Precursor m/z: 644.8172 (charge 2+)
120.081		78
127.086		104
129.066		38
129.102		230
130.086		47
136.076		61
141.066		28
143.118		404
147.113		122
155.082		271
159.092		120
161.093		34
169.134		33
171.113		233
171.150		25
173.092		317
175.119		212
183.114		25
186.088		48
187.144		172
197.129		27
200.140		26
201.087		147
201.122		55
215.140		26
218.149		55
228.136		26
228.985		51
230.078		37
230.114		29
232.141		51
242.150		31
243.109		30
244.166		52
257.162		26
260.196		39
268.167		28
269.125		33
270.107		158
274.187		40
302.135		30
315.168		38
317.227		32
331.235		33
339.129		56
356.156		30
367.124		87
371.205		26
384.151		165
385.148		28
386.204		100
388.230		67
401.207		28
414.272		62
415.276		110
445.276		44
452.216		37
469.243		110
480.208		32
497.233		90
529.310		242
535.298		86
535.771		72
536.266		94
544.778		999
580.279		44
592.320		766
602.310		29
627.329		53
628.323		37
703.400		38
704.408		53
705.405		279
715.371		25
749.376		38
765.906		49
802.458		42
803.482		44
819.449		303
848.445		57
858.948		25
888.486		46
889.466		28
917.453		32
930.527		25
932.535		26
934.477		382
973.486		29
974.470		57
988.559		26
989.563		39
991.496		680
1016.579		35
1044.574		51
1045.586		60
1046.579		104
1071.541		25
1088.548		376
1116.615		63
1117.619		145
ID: AEPGDNIGFNVR, 99%
PTMs: none | Elemental formula: C55H85N17O19 | Theoretical neutral mass: 1287.6208 Da | Precursor mass error: -0.7 ppm | Explained intensity: 63% | Observed mass: 1287.620 Da | Stretches of unproven order: A1-E2
Fragment matches:
* 120.081 = imm. F
* 127.086 = int(PG-CO)
* 143.118 = int(IG-CO)
* 155.082 = int(PG)
* 171.113 = int(IG)
* 173.092 = a2+
* 175.119 = y1+
* 200.140 = int(NI-CO)
* 201.087 = b2+
* 228.136 = int(NI)
* 230.078 = int(DN)
* 257.162 = y2-NH3+
* 270.107 = int(PGD)
* 274.187 = y2+
* 371.205 = y3-NH3+
* 384.151 = int(PGDN)
* 388.230 = y3+
* 497.233 = int(PGDNI)
* 535.298 = y4+
* 535.771 = y10-H2O++
* 536.266 = y10-NH3++
* 544.778 = y10++
* 592.320 = y5+
* 705.405 = y6+
* 819.449 = y7+
* 917.453 = y8-NH3+
* 934.477 = y8+
* 973.486 = y9-H2O+
* 974.470 = y9-NH3+
* 991.496 = y9+
* 1088.548 = y10+

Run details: Conditions of this sample: organism: Metallosphaera javensis; material: whole cells; treatment: none (host monoculture). Digest: trypsin. Recorded with HCD fragmentation (instrument: Orbitrap Exploris 480).